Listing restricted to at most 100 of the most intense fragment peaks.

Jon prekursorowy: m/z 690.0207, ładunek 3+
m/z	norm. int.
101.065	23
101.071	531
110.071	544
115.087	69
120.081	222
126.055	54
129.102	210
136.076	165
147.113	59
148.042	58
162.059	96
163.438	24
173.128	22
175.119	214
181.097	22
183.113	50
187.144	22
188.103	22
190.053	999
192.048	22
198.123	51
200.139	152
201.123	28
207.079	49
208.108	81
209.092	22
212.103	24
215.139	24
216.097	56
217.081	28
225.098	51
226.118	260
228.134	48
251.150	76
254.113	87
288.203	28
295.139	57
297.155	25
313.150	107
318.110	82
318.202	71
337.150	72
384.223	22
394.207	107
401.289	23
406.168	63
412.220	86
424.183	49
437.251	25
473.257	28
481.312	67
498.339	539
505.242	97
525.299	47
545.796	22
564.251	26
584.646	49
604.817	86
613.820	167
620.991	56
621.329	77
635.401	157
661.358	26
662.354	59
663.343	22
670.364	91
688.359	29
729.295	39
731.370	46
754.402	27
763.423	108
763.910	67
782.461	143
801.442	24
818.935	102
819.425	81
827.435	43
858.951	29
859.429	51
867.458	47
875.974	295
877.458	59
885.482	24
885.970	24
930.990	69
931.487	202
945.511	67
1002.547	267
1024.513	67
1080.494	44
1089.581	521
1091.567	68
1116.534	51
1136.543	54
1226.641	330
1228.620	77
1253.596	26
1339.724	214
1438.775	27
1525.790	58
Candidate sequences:
  [+42.0106]-M[+15.9949]QPQSVLHSGYFHPLLR (0.99)
Modified residues: acetylation on the N-terminus and oxidation on M1
Formula: C94H142N26O25S
Precursor mass error: +2.1 ppm
Cleavages seen: 15 of 16
Measured neutral mass: 2067.040 Da
Residues the ladder does not order: G10-Y11
Interpreted peaks:
101.071 Q immonium
110.071 H immonium
120.081 F immonium
136.076 Y immonium
162.059 a1+
175.119 y1+
188.103 internal QS-CO
190.053 b1+
198.123 internal QP-CO
216.097 internal QS
225.098 internal HS
226.118 internal QP
251.150 internal LH
254.113 b2-CH4SO+
288.203 y2+
295.139 internal PQS-H2O
313.150 internal PQS
318.110 b2+
318.202 y5++
401.289 y3+
412.220 internal PQSV
437.251 internal SVLH
481.312 y4-NH3+
498.339 y4+
525.299 internal PQSVL
604.817 y10-H2O++
613.820 y10++
635.401 y5+
661.358 y11-H2O++
670.364 y11++
754.402 y13-H2O++
763.423 y13++
782.461 y6+
818.935 y14-NH3++
827.435 y14++
867.458 y15-NH3++
875.974 y15++
930.990 y16-H2O++
931.487 y16-NH3++
1002.547 y8+
1089.581 y9+
1226.641 y10+
1339.724 y11+
1438.775 y12+

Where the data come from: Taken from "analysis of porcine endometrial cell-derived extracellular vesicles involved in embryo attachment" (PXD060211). Taxon: Sus scrofa domesticus. Sample details: strain: primary endometrial cells; material: extracellular vesicles from cell culture medium; medium: DMEM without fetal bovine serum. Proteolysis: trypsin. MS/MS acquired on Q Exactive.